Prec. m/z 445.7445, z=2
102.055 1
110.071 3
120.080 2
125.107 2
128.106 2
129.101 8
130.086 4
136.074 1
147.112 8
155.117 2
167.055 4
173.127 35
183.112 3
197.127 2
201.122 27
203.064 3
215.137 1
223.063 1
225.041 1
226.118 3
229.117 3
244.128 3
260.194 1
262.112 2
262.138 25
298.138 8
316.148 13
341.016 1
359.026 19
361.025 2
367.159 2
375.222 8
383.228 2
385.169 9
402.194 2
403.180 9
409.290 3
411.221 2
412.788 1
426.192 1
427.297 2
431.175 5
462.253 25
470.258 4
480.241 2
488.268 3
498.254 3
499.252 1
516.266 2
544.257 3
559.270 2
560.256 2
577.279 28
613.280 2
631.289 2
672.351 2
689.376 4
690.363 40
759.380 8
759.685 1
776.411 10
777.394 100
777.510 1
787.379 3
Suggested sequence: SLLDSDLK (almost certain)
Mods: none
Chemical formula: C38H67N9O15
Calculated mass: 889.4757 Da
Protein: Glutamate synthase subunit beta (GXM18_14265, A0ABX6JCZ7)
Position in protein: 276-283
Precursor neutral mass: 889.474 Da
Interpreted peaks:
| m/z | ion |
|---|---|
| 129.101 | y1-H2O |
| 130.086 | y1-NH3 |
| 147.112 | y1 |
| 173.127 | a2 |
| 183.112 | b2-H2O |
| 201.122 | b2 |
| 203.064 | int(DS) |
| 229.117 | int(LD) |
| 260.194 | y2 |
| 298.138 | int(LDS-H2O) |
| 316.148 | int(LDS) |
| 375.222 | y3 |
| 411.221 | b4-H2O |
| 431.175 | int(LDSD) |
| 462.253 | y4 |
| 488.268 | a5 |
| 498.254 | b5-H2O |
| 516.266 | b5 |
| 559.270 | y5-H2O |
| 560.256 | y5-NH3 |
| 577.279 | y5 |
| 613.280 | b6-H2O |
| 631.289 | b6 |
| 672.351 | y6-H2O |
| 690.363 | y6 |

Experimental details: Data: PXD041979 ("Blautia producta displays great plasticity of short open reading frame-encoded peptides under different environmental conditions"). The biological material was derived from Blautia producta ATCC 27340 = DSM 2950. Conditions of this sample: strain: DSM 2950; genome: CP039126; material: cells; time: exponential phase; medium: YCFA; extract: low-molecular-weight fraction, basic depletion (ACN/TEAB). The protein sample was treated with trypsin for digestion. Peptide fragmentation: HCD.